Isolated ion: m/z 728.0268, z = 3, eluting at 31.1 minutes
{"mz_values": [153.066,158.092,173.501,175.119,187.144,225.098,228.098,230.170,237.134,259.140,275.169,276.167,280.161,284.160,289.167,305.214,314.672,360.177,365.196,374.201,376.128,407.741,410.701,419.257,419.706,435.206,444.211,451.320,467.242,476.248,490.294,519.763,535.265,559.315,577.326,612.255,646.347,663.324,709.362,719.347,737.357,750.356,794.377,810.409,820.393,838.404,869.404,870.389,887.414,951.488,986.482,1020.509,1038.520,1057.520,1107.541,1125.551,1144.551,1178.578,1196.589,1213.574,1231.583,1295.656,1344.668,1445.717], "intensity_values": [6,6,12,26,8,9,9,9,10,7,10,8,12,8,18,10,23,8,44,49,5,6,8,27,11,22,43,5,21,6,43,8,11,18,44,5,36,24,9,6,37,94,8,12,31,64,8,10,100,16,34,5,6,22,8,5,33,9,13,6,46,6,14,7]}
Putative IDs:
1. (tmtpro)-NASC(cam)TLSSAVHSQC(cam)VTR (almost certain)
Modified residues: a TMTpro tag on the N-terminus, carbamidomethylation on C4 and carbamidomethylation on C14
Formula: C81[13C]7H149N27[15N]2O31S2
Theoretical neutral mass: 2181.0591 Da
Mass error: -0.3 ppm
Bond coverage: 15 of 16
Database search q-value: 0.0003
Source protein: Methylosome protein WDR77 (Wdr77, Q4QR85)
Position in protein: 244-260
Protein's organism: Rattus norvegicus
Precursor neutral mass: 2181.059 Da
Stretches of unproven order: C14-V15
Ions assigned:
mz,ion
175.12,y1
276.17,y2
535.27,y4
663.32,y5
750.36,y6
887.41,y7
444.21,y7(2+)
986.48,y8
1057.52,y9
1144.55,y10
1231.58,y11
1344.67,y12
1445.72,y13
419.26,b1
490.29,b2
577.33,b3
737.36,b4
838.40,b5
951.49,b6
1038.52,b7
1125.55,b8
1196.59,b9
1295.66,b10
158.09,y1-17
259.14,y2-17
869.40,y7-18
870.39,y7-17
435.21,y7-18(2+)
1213.57,y11-18
794.38,y14-18(2+)
559.32,b3-18
719.35,b4-18
820.39,b5-18
1020.51,b7-18
1107.54,b8-18
1178.58,b9-18
709.36,a4
810.41,a5
225.10,int HS
237.13,int VH
376.13,int SQC(cam)
305.21,intact tag

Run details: Source species: Rattus norvegicus. Sample details: material: whole brain. Digested with trypsin. MS instrument: Orbitrap Fusion | fragmentation: HCD.